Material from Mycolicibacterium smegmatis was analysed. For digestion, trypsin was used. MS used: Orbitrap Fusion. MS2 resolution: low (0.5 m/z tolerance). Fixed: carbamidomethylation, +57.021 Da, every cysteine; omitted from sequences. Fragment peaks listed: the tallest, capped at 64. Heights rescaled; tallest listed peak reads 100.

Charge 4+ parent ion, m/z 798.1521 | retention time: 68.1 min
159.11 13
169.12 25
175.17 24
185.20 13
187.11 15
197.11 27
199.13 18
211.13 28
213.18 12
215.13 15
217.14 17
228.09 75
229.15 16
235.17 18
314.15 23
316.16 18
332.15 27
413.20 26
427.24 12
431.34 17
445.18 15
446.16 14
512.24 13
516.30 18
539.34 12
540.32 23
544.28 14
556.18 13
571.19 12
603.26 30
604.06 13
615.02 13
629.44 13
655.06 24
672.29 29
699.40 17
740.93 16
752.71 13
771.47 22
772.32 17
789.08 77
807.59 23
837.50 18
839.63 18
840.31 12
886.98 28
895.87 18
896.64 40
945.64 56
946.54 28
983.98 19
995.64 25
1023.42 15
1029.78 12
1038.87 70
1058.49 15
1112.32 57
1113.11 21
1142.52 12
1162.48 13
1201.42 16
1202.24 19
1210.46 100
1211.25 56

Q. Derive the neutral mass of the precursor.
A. The m/z less the proton mass (1.00728), all multiplied by 4, is 3188.579 Da.

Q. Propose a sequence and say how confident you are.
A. VQLDTDVPVFSVVLTPHHFHEHDEHVR (near certain)

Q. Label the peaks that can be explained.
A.
175.17 → y1
211.13 → b2-NH3
228.09 → b2
540.32 → y4
603.26 → y9++
672.29 → b6
771.47 → b7
789.08 → y12++
807.59 → b15++
839.63 → y13++
895.87 → y14++
945.64 → y15++
983.98 → b18-H2O++
1038.87 → y17++
1058.49 → y8
1112.32 → y18++
1210.46 → y20++

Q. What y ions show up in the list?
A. y1, y4, y8, y9, y12, y13, y14, y15, y17, y18 and y20.

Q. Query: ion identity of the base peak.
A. That's y20++ at m/z 1210.46, in other words the last 20 residues (PVFSVVLTPHHFHEHDEHVR), charge 2+.

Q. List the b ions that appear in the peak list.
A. b2, b6, b7 and b15.

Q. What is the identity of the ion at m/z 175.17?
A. The peak at m/z 175.17 comes from y1, that is, the last residue (R), charge 1+.